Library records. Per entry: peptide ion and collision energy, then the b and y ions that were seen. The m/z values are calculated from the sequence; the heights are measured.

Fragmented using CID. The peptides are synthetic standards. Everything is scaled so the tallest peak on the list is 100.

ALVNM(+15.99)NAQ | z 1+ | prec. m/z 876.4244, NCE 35
332.156 3 y3
398.240 1 b4
479.192 9 y4
545.275 10 b5
593.235 49 y5
659.318 15 b6
692.303 32 y6
730.355 100 b7

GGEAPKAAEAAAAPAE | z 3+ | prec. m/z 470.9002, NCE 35
148.060 14 y1
219.098 3 y2
244.093 3 b3
270.642 3 b6^2
315.130 9 b4
316.150 37 y3
341.680 4 b8^2
387.187 13 y4
406.201 17 b9^2
412.183 3 b5
441.719 34 b10^2
458.225 25 y5
477.238 27 b11^2
512.757 38 b12^2
529.262 21 y6
540.278 8 b6
548.785 100 y12^2
584.304 9 y13^2
596.801 27 b14^2
600.299 12 y7
611.315 2 b7
632.320 93 b15^2
648.825 7 y14^2
682.352 4 b8
729.341 3 y8
811.394 10 b9
882.432 5 b10
1024.506 2 b12
1095.543 5 b13
1096.563 4 y12

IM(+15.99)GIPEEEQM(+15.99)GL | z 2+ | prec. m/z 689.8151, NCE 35
261.127 4 b2
318.148 10 b3
336.159 3 y3
431.232 53 b4
464.217 5 y4
528.285 2 b5
593.260 9 y5
657.328 15 b6
722.303 7 y6
786.370 11 b7
851.345 1 y7
915.413 12 b8
948.398 100 y8
1043.471 6 b9
1061.482 2 y9
1190.507 4 b10
1247.528 2 b11